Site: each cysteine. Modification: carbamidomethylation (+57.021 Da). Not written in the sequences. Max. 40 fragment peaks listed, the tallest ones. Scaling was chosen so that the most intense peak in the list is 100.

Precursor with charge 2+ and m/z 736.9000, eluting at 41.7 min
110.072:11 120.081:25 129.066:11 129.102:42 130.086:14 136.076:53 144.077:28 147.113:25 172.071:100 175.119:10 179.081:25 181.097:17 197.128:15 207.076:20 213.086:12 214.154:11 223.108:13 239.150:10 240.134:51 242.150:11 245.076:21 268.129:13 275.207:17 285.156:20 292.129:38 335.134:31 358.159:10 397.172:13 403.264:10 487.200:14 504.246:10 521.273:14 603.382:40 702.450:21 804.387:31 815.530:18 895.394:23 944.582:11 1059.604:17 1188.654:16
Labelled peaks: y1 = 147.11, y2 = 275.21, y3 = 403.26, y5 = 603.38, y6 = 702.45, y7 = 815.53, y8 = 944.58, y9 = 1059.60, y10 = 1188.65, b1 = 172.07, b2 = 285.16, y1-H2O = 129.10, y1-NH3 = 130.09, b2-NH3 = 268.13, b3-NH3 = 397.17, a1 = 144.08, internal-LQ-CO = 214.15, internal-LQ = 242.15, internal-ED = 245.08, internal-LED = 358.16, internal-LEDE = 487.20
Candidates, best first:
  (carb)-QLEDELVSLQKK (confidence 0.99)
PTMs: carbamylation on the N-terminus | Elemental formula: C63H109N17O23 | Calculated mass: 1471.7882 Da | From protein: Tropomyosin alpha-1 chain (TPM1, P09493) | Location: 38-49 | Taxon: Homo sapiens | Precursor neutral mass: 1471.785 Da | Order not shown by the fragments: S8-L9

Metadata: Sample origin: Homo sapiens. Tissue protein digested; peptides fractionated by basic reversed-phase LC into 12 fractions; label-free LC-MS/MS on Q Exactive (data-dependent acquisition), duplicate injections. Sample details: material: lung tissue; clinical group: lung squamous cell carcinoma tumor; method: label-free LC-MS/MS, Q Exactive, basic reversed-phase fractionation; fraction: bRPLC fraction 08. Proteolysis was carried out with trypsin. Fragmentation was done with HCD.